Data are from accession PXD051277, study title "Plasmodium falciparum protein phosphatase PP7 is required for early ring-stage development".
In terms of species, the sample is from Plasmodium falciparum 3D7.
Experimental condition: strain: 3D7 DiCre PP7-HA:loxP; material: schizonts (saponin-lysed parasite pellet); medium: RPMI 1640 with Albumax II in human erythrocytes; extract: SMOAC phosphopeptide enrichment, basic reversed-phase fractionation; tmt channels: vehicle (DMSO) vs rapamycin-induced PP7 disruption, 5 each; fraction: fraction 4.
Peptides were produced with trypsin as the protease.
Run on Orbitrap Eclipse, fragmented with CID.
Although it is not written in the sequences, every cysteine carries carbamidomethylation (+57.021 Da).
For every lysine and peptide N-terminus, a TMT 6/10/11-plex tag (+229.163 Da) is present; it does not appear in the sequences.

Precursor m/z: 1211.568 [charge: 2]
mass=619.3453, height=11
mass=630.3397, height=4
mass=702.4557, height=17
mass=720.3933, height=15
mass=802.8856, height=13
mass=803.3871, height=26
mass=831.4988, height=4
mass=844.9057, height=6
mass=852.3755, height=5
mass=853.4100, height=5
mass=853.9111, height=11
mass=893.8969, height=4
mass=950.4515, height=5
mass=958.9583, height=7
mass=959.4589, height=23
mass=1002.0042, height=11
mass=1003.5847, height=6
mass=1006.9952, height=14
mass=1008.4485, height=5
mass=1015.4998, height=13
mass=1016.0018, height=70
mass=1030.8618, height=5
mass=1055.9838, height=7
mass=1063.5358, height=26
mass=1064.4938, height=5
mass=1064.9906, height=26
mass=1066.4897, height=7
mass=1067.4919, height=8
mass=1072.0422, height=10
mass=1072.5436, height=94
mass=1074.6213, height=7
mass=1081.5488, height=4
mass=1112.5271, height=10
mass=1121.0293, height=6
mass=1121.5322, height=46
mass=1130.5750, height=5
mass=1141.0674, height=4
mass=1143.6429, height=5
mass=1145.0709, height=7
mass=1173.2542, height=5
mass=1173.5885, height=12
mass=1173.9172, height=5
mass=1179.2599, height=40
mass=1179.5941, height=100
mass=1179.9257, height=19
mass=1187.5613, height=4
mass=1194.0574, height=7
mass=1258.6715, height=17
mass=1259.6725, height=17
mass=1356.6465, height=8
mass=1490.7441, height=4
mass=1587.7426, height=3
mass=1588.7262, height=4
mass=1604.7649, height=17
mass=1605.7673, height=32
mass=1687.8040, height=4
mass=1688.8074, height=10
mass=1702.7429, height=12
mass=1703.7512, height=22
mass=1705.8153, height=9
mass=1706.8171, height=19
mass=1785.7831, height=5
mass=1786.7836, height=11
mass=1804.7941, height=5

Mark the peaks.
619.3453 y5, 702.4557 b2, 720.3933 y6, 802.8856 b11-98^2, 831.4988 b3, 853.4100 b12-98^2, 958.9583 b14-98^2, 1003.5847 b5, 1015.4998 b15-98^2, 1055.9838 b15-17^2, 1064.4938 b15^2, 1066.4897 y9, 1067.4919 y9 M+1, 1072.0422 b16-98^2, 1074.6213 b6, 1112.5271 b16-17^2, 1121.0293 b16^2, 1143.6429 b7-98, 1258.6715 b8-98, 1259.6725 b8-98 M+1, 1356.6465 b8, 1604.7649 b11-98, 1605.7673 b11-98 M+1, 1702.7429 b11, 1703.7512 b11 M+1, 1705.8153 b12-98, 1785.7831 b12-18

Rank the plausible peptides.
KDETAAS(ph)DCADTPNILY
Estimated probability: 99%